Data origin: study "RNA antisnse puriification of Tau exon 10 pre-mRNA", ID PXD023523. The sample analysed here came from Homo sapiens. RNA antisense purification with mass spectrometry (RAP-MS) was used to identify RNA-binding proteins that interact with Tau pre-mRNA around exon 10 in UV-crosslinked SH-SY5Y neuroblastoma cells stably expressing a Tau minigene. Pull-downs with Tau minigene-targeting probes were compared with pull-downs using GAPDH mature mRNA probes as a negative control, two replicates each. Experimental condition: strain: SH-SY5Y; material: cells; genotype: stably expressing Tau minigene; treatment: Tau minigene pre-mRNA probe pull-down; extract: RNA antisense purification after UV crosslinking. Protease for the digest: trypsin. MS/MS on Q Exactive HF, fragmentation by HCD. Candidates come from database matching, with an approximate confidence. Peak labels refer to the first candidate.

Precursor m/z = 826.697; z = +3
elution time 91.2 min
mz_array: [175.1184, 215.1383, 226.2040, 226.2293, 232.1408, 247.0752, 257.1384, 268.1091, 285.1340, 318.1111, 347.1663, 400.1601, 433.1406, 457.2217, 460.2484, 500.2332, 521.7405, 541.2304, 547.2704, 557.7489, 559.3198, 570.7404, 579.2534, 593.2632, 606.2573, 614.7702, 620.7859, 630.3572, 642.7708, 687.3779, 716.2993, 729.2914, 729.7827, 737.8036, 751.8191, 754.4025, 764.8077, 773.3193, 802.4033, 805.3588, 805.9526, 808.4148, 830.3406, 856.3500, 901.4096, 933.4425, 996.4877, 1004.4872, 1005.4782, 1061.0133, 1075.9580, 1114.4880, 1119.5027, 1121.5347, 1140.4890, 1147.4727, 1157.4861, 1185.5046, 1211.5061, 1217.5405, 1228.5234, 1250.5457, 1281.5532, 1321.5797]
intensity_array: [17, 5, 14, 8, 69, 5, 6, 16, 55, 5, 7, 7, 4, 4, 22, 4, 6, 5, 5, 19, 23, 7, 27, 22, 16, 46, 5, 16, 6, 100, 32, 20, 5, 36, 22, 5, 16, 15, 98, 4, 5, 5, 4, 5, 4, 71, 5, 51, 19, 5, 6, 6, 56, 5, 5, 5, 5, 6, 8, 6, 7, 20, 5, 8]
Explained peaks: 175.1184 = y1 +R | 232.1408 = y2 +G | 347.1663 = y3 +D | 460.2484 = y4 +L | 559.3198 = y5 +V | 630.3572 = y6 +A | 687.3779 = y7 +G | 802.4033 = y8 +D | 933.4425 = y9 +M | 1004.4872 = y10 +A | 1119.5027 = y11 +D | 1250.5457 = y12 +M | 1321.5797 = y13 +A | 285.1340 = b2 +FH | 400.1601 = b3 +D | 457.2217 = b7 2+ | 521.7405 = b8 2+ +E | 1157.4861 = b9 +D | 579.2534 = b9 2+ | 1228.5234 = b10 +A | 614.7702 = b10 2+ | 737.8036 = b12 2+ +MD | 773.3193 = b13 2+ +A | 570.7404 = b9-NH3 2+ | 1211.5061 = b10-NH3 | 606.2573 = b10-NH3 2+ | 729.2914 = b12-NH3 2+ | 764.8077 = b13-NH3 2+ | 830.3406 = b14-NH3 2+ | 257.1384 = a2 | 247.0752 = int. MD | 318.1111 = int. DAM | 433.1406 = int. DAMD
Top candidate: FHDK[Carbamyl]RDAEDAMDAMDGAVLDGR - strong, 85%
PTMs: carbamylation on K4; Formula: C100H156N32O38S2; Explained intensity: 76%; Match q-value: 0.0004; Protein match: Serine/arginine-rich splicing factor 2 (SRSF2, Q01130); Protein positions: 62-83; Species: Homo sapiens; Observed mass: 2477.069 Da